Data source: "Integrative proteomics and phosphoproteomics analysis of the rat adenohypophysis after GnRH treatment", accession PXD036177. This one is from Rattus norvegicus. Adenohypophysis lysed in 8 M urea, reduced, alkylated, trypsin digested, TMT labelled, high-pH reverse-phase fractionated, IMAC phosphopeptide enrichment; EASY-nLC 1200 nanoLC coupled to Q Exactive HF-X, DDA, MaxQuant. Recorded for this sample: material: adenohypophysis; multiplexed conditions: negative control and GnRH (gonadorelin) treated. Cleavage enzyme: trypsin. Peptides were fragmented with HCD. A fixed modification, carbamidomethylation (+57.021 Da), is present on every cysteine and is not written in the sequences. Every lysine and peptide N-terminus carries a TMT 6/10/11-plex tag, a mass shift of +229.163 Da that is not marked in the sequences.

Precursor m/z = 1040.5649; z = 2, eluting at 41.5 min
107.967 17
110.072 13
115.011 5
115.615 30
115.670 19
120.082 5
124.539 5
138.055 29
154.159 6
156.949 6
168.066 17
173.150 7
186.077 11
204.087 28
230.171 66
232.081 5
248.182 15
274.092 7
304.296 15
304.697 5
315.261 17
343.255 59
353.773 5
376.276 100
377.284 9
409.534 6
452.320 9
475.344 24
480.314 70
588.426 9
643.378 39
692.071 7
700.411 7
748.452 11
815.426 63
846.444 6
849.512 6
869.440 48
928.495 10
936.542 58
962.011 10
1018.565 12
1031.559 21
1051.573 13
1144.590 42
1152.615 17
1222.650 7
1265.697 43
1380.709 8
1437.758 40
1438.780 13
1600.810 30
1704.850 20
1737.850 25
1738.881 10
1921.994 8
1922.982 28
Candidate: LHYGDLTDSTCLVK
How sure: 99%
Modified residues: only the fixed ones
Formula: C86[13C]8H152N20[15N]2O28S
Calculated monoisotopic mass: 2079.1076 Da
Error: +3.7 ppm
Backbone bonds with an ion: 12 of 13
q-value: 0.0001
Neutral mass: 2079.115 Da
Labelled peaks: y1 = 376.28, b2 = 480.31, cleaved tag = 230.17, b5 = 815.43, b1 = 343.26, y6 = 936.54, y13(2+) = 869.44, y9 = 1265.70, b8 = 1144.59, y11 = 1437.76, b3 = 643.38, y12 = 1600.81, y2 = 475.34, prec-H2O(2+) = 1031.56, b13 = 1704.85, y8 = 1152.62, a1 = 315.26, y7 = 1051.57, imm. H = 110.07, y4 = 748.45, y3 = 588.43, a2 = 452.32, y5 = 849.51